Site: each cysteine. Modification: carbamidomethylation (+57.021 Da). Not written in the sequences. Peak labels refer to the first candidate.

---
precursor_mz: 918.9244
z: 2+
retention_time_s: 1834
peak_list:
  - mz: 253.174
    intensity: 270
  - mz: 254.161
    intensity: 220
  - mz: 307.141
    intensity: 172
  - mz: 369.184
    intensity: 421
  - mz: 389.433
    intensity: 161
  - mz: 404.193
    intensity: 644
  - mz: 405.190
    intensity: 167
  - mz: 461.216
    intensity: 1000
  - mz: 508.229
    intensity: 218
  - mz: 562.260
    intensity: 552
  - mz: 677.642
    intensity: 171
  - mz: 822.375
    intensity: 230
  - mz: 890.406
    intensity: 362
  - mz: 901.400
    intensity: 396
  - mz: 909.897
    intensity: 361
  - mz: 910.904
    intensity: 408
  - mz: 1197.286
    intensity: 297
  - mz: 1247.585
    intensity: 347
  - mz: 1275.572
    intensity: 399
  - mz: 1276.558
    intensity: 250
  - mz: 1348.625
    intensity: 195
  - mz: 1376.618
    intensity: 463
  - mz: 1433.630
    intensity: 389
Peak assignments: y2 (307.14), y3 (404.19), y4 (461.22), y5 (562.26), y7 (822.38), b2 (254.16), b3 (369.18), b8 2+ (508.23), b10 (1275.57), b11 (1376.62), b12 (1433.63), a10 (1247.59), a11 (1348.63)
Best candidate: RPDFCLEPPYTGPCK [secure, 99%]
Monoisotopic mass: 1835.8335 Da
Precursor mass error: +0.4 ppm
Bond coverage: 7 of 14
Order not fixed by the main ion series: R1-P2, F4-P8, P9-Y10, C14-K15

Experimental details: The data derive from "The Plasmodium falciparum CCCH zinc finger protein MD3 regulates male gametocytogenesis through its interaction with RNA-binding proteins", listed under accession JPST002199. The sample: organism: Plasmodium falciparum. Proteolytic enzyme: trypsin. Fragment ions were generated by HCD.